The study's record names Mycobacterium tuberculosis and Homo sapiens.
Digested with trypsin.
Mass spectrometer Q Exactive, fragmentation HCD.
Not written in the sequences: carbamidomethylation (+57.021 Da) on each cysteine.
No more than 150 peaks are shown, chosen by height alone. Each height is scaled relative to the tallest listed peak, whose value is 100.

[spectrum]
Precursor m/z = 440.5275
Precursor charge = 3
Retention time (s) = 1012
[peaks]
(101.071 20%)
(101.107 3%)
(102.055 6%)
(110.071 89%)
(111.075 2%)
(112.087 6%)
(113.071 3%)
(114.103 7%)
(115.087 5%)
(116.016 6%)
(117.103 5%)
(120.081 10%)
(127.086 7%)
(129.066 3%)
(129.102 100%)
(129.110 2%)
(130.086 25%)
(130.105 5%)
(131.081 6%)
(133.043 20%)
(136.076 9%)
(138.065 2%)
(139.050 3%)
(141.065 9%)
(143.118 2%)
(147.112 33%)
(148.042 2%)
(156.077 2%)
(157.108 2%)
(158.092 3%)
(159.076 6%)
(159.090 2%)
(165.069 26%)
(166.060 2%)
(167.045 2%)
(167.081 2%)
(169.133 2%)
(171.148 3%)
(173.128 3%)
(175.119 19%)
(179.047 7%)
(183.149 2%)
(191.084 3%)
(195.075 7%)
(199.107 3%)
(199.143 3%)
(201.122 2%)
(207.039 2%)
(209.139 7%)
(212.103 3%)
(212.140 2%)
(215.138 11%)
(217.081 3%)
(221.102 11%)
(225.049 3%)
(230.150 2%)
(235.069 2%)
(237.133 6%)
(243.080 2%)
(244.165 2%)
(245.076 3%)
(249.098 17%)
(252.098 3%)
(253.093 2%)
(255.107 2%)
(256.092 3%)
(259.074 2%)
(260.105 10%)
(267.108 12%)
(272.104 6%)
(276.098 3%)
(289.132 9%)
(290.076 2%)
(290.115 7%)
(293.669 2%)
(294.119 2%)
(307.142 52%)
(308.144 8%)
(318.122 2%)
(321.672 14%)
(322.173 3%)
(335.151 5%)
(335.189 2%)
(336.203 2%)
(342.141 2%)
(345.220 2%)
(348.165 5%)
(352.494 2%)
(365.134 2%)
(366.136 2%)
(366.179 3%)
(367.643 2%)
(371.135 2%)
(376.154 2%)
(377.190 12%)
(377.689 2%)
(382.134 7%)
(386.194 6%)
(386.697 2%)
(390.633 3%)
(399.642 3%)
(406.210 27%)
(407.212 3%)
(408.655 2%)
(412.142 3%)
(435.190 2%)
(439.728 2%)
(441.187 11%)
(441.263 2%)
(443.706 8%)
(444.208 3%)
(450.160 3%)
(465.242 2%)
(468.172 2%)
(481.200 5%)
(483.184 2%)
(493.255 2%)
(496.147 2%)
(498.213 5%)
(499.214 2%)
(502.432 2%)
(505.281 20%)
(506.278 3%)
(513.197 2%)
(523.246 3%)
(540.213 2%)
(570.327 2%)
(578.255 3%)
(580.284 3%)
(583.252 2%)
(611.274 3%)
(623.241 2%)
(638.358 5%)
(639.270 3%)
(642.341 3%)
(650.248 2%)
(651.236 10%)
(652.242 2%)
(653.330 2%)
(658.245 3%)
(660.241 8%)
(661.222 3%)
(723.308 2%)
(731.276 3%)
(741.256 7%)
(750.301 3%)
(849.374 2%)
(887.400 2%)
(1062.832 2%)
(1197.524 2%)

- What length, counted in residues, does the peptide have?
  11 residues in total.

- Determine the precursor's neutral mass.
  The calculation (m/z − 1.00728) × 3 returns 1318.561 Da.

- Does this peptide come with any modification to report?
  Yes. Modification list: oxidation on M1.

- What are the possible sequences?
  M[+15.9949]QGTDEHVVCK
Probability: 0.99
Other possibilities: none

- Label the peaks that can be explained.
  Imm-Q = 101.071 | Imm-K = 101.107 | Imm-E = 102.055 | Imm-H = 110.071 | Imm-H isotope = 111.075 | y1-H2O = 129.102 | y1-NH3 = 130.086 | y1-H2O isotope = 130.105 | Imm-C(cam) = 133.043 | y1 = 147.112 | b2-CH4SO = 212.103 | b2-NH3 = 259.074 | b2 = 276.098 | y2-H2O = 289.132 | y2-NH3 = 290.115 | y2 = 307.142 | y2 isotope = 308.144 | y5++ = 321.672 | y5++ isotope = 322.173 | internal HVV = 336.203 | internal EHV-H2O = 348.165 | internal EHV = 366.179 | y6-H2O++ = 377.190 | y6-H2O++ isotope = 377.689 | internal DEH = 382.134 | y6++ = 386.194 | y6++ isotope = 386.697 | b7-NH3++ = 399.642 | y3 = 406.210 | y3 isotope = 407.212 | y7-NH3++ = 435.190 | y7++ = 443.706 | y7++ isotope = 444.208 | internal EHVV = 465.242 | internal DEHV = 481.200 | internal TDEH = 483.184 | b9-H2O++ = 498.213 | y4 = 505.281 | y10-NH3++ = 578.255 | y5 = 642.341

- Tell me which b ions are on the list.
  b2.

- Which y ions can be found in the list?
  y1, y2, y3, y4, y5, y6 and y7.

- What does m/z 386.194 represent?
  The peak at m/z 386.194 is assigned to y6++, which represents the last 6 residues (EHVVCK), charge 2+.

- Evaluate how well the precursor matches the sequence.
  The error is -3.0 ppm relative to the theoretical m/z of 440.5288.